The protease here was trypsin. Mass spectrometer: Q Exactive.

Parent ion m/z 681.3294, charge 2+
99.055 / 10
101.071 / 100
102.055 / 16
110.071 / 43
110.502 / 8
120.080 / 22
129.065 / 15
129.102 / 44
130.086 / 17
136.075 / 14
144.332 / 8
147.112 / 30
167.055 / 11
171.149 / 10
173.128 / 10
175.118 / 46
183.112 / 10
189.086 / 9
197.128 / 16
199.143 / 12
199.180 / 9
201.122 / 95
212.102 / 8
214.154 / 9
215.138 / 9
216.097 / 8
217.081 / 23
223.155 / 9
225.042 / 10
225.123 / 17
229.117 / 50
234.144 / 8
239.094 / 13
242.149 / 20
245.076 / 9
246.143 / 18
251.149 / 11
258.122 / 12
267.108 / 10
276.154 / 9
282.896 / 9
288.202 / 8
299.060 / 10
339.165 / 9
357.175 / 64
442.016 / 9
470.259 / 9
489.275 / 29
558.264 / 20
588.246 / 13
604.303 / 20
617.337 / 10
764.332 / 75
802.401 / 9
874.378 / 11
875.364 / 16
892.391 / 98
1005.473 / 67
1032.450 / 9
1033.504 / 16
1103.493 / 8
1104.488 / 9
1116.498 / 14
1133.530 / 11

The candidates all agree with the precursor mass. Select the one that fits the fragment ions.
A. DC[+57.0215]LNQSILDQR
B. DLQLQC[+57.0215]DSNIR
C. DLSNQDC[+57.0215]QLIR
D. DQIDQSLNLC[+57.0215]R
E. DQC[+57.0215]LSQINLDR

Which one? B, DLQLQC[+57.0215]DSNIR. Matched b and y ions per candidate: 1 for A, 11 for B, 4 for C, 3 for D and 1 for E.

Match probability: 99%
Ion assignments: imm. Q 101.071 | y1 175.118 | a2 201.122 | int(LQ-CO) 214.154 | b2 229.117 | int(LQ) 242.149 | y2 288.202 | b3-H2O 339.165 | b3 357.175 | b4 470.259 | y4 489.275 | y9-H2O^2+ 558.264 | y5 604.303 | y6 764.332 | y7-H2O 874.378 | y7-NH3 875.364 | y7 892.391 | y8 1005.473 | y9-NH3 1116.498 | y9 1133.530